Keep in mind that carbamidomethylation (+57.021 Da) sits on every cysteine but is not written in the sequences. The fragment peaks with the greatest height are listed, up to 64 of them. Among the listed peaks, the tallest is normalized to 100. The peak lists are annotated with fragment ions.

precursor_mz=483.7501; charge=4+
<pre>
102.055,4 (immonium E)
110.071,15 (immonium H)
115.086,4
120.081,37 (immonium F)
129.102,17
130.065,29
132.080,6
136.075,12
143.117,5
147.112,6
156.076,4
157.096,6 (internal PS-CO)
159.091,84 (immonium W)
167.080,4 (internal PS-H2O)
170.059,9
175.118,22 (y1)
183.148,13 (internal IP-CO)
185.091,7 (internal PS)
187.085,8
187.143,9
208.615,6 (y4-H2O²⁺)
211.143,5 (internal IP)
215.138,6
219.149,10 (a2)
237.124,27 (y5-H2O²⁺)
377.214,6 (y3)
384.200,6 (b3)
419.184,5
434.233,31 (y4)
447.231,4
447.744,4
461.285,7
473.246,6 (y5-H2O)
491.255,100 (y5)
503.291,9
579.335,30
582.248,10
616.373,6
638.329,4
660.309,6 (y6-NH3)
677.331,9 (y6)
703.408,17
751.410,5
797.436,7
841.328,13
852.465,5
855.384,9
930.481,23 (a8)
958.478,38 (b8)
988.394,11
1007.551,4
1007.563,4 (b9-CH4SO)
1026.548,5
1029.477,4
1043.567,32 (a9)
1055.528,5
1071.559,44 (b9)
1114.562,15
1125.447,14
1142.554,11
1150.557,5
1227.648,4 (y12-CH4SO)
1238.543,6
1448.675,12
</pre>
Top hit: FVHKEM[Oxidation]GIIPSWGGTTR - 0.99
Mods: oxidation on M6; Elemental formula: C87H134N24O24S; Monoisotopic mass: 1930.9724 Da; Share of listed intensity explained: 62%; Cleavages seen: 8 of 16; Observed mass: 1930.971 Da; Order not shown by the fragments: F1-H3, K4-I8, P10-S11

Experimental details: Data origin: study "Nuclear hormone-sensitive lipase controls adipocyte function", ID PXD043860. Organism of origin: Homo sapiens. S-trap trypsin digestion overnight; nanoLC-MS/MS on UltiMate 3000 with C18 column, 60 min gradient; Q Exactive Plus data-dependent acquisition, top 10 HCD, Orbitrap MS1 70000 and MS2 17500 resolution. Proteins were digested with trypsin. Multiply charged fragments may be listed at their singly charged m/z, since the data were charge-deconvoluted.